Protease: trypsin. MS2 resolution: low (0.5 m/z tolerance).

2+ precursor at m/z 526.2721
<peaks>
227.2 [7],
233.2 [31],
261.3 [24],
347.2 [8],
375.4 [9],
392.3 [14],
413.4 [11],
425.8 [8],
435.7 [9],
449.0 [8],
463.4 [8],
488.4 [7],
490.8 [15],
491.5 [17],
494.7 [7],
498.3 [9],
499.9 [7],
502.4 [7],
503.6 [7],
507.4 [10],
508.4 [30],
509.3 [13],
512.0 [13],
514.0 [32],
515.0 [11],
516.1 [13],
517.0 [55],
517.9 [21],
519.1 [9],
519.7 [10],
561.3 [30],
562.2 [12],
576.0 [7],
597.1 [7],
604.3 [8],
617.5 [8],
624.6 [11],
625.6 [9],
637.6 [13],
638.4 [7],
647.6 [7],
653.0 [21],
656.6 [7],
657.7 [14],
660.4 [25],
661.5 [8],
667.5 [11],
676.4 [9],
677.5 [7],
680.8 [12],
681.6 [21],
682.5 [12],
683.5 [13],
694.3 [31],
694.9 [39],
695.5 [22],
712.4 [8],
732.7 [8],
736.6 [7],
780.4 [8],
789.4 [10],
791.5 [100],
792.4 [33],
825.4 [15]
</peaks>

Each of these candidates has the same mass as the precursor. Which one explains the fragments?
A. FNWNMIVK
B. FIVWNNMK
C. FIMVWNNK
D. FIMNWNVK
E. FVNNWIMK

(C)
Series b and y, matched ions: 3 for A, 5 for B, 8 for C, 4 for D and 1 for E.

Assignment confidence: 98%
Fragment ions: a2 (233.2), y2 or b2 (261.3), y3 (375.4), b3 (392.3), a4 (463.4), b4 (491.5), prec-H2O²⁺ (517.0), y4 (561.3), y4 13C (562.2), y5 (660.4), y5 13C (661.5), b5 (677.5), y6 (791.5), y6 13C (792.4)